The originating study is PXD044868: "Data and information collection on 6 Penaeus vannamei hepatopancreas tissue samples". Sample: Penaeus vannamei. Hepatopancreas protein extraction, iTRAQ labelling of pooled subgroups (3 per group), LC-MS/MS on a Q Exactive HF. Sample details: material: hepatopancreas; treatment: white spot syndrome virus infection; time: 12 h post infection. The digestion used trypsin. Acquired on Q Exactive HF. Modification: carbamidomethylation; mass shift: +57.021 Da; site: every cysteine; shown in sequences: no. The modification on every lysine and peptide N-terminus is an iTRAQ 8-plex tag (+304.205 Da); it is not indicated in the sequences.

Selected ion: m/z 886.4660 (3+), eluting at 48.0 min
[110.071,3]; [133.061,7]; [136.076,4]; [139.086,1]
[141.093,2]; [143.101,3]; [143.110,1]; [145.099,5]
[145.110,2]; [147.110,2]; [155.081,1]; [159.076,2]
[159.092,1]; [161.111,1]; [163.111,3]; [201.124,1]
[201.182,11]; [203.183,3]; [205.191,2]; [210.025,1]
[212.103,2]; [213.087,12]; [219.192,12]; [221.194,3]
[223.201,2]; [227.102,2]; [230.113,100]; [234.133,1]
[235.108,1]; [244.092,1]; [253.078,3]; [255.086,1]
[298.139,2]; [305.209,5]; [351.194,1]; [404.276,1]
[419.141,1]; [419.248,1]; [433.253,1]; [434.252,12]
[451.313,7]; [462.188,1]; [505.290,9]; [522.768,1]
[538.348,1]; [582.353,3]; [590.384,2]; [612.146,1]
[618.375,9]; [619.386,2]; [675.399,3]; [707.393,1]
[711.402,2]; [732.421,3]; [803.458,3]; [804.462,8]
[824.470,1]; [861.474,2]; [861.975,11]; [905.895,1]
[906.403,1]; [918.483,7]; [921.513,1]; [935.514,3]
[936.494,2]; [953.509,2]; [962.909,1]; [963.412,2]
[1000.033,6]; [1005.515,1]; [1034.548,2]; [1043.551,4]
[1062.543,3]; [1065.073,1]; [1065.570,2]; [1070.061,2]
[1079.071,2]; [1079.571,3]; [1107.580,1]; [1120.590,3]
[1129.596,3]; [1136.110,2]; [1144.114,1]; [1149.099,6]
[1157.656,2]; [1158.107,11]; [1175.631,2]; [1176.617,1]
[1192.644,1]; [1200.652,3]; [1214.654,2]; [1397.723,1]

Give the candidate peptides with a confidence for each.
EALGGADSGLKDFESATGIPN
Probability: 0.99
Other candidates: none

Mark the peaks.
y1 133.061 | int. SA 159.076 | y2-H2O 212.103 | y2-NH3 213.087 | y2 230.113 | int. GAD 244.092 | b1 434.252 | b2 505.290 | a3 590.384 | b3 618.375 | b4 675.399 | b5 732.421 | b6 803.458 | b11(2+) 804.462 | b12(2+) 861.975 | b7 918.483 | b13(2+) 935.514 | b14(2+) 1000.033 | b8 1005.515 | b15-H2O(2+) 1034.548 | b15(2+) 1043.551 | b9 1062.543 | b16-H2O(2+) 1070.061 | b16(2+) 1079.071 | b16(2+) isotope 1079.571 | b17-H2O(2+) 1120.590 | b17(2+) 1129.596 | b18-H2O(2+) 1149.099 | b18(2+) 1158.107 | b10 1175.631 | b19(2+) 1214.654

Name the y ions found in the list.
y1 and y2.

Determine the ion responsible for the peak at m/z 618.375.
Ion b3 is the peak at m/z 618.375: the first 3 residues (EAL), charge 1+.

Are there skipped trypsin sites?
1, after K11.